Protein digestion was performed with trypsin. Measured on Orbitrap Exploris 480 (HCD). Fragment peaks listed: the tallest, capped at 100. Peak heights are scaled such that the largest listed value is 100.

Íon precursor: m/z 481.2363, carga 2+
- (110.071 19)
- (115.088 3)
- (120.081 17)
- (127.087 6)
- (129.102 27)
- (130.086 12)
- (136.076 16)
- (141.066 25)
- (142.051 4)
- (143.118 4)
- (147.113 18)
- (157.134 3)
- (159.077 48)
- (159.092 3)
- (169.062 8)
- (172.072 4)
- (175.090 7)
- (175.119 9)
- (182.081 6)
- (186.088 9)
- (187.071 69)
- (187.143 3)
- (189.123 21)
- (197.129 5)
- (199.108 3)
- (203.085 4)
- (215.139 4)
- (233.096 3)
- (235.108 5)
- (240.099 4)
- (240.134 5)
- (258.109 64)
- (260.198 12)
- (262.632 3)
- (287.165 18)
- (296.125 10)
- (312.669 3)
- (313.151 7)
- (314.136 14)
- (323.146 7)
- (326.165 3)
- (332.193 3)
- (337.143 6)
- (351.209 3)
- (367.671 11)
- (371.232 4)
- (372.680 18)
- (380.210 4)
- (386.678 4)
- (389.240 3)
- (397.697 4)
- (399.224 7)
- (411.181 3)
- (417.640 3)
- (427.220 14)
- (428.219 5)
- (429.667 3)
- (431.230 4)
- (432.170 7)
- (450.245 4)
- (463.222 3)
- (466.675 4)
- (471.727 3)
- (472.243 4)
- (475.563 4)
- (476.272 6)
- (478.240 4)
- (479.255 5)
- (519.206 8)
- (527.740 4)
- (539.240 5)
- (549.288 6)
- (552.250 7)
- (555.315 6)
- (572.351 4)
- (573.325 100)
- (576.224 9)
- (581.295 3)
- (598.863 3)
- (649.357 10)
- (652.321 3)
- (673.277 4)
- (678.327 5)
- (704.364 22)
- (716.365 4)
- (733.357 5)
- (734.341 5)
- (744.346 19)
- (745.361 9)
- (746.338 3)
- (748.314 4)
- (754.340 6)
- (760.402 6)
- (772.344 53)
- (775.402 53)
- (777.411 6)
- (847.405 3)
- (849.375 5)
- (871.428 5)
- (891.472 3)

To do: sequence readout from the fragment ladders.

The precursor ion (m/z 481.2363, charge 2+) has a neutral mass of 960.458 Da.

y ions, from the C-terminus, starting at water plus a proton (19.018):
y1 147.113: +128.095 = K
y2 260.198: +113.085 = L/I
y3 389.240: +129.042 = E
y4 476.272: +87.032 = S
y5 573.325: +97.053 = P
y6 704.364: +131.039 = M
y7 775.402: +71.038 = A
Interval from the last y ion to the full peptide (MH+): 186.06 = a gap (could be W, or A + D, or E + G, in either order)

b ladder (N-terminus first), start = proton (1.007):
b(n) 187.071: +186.064 = a gap (could be W, or A + D, or E + G, in either order)
b(n) 258.109: +71.038 = A

Together the steps give [186.064]AMPSELK, with each open stretch written as its mass. L stands for leucine or isoleucine, which have the same mass.

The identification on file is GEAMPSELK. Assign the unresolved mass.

- GE: calculated 186.064, observed 186.064
Peptide mass: 960.459 Da (calculated).

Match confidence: 0.99
Assigned peaks: 129.10 (y1-H2O+) | 130.09 (y1-NH3+) | 147.11 (y1+) | 159.08 (a2+) | 169.06 (b2-H2O+) | 175.09 (int(AM-CO)) | 187.07 (b2+) | 203.09 (int(AM)) | 240.10 (b3-H2O+) | 258.11 (b3+) | 260.20 (y2+) | 287.17 (y5++) | 296.13 (int(PSE-H2O)) | 314.14 (int(PSE)) | 371.23 (y3-H2O+) | 389.24 (y3+) | 427.22 (int(PSEL)) | 476.27 (y4+) | 555.32 (y5-H2O+) | 573.33 (y5+) | 704.36 (y6+) | 775.40 (y7+)